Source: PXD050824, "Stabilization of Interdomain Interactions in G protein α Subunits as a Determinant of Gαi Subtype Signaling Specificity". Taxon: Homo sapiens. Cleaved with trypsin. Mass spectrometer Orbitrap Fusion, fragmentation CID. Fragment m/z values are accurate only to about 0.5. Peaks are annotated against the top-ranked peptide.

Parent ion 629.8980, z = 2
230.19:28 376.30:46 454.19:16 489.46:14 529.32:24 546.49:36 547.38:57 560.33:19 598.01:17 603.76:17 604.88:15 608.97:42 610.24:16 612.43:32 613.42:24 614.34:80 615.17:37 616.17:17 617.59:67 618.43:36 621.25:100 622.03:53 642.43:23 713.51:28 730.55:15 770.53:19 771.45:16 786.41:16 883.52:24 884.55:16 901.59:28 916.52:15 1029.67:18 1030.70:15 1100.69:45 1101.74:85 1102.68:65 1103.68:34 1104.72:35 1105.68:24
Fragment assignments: 376.30: y1 +K(tmt) | 489.46: y2 +L | 546.49: y3 +G | 617.59: y4 +A | 730.55: y5 +L | 901.59: y7 +GN | 529.32: b4 | 642.43: b5 +L | 770.53: b7 +AG | 883.52: b8 +L | 713.51: b6 or y5-NH3 | 621.25: parent-H2O^2 | 618.43: y4 isotope
Leading candidate: (tmt)-GAGNLAGLK(tmt), 0.99
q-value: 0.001; From protein: Amino acid transporter heavy chain SLC3A2 (SLC3A2, P08195); Residues: 237-245; Taxon: Homo sapiens